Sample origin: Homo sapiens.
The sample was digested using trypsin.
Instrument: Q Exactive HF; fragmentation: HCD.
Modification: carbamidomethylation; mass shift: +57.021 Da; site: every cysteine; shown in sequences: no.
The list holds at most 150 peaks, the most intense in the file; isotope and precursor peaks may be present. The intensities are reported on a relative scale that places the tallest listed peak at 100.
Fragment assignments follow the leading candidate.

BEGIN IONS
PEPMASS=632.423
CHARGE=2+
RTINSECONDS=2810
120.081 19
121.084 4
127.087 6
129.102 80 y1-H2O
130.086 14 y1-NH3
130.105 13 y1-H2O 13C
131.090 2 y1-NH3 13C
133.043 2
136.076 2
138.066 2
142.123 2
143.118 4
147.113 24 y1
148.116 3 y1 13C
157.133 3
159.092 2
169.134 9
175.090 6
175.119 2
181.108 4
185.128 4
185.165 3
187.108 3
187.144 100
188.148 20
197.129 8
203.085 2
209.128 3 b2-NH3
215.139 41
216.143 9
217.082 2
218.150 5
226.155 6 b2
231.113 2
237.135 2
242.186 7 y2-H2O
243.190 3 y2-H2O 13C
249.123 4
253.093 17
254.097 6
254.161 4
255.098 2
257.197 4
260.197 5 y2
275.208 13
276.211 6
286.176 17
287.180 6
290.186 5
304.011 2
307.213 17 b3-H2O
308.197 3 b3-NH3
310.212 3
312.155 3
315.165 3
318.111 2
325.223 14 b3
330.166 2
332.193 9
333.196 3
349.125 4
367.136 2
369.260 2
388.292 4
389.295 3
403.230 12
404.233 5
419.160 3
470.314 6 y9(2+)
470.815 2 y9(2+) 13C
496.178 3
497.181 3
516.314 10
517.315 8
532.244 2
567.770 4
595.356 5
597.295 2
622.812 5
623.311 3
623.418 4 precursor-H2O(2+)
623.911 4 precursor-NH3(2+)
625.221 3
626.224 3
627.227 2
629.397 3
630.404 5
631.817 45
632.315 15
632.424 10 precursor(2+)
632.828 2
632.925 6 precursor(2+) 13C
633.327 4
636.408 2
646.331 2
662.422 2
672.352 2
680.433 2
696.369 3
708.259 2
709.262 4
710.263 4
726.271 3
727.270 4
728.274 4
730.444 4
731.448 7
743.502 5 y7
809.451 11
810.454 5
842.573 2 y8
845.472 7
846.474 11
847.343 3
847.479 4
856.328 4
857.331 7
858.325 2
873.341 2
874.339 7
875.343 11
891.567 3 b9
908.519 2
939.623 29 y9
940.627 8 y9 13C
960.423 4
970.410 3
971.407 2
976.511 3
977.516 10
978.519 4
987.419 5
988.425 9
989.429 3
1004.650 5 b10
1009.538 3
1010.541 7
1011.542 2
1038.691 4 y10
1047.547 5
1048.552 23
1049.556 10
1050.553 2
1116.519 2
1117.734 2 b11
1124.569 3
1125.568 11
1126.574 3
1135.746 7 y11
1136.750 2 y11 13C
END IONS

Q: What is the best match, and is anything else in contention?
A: KPVPVLLGSLLK (0.99)
Probable co-eluting peptide: TLAMDTILANAK (2+, m/z 631.34): b2 215.139, y2 218.150, b3 286.176, y3 332.193, y4 403.230, y5 516.314, b5 532.244, y6 629.397, y7 730.444, y8 845.472, y9 976.511, y10 1047.547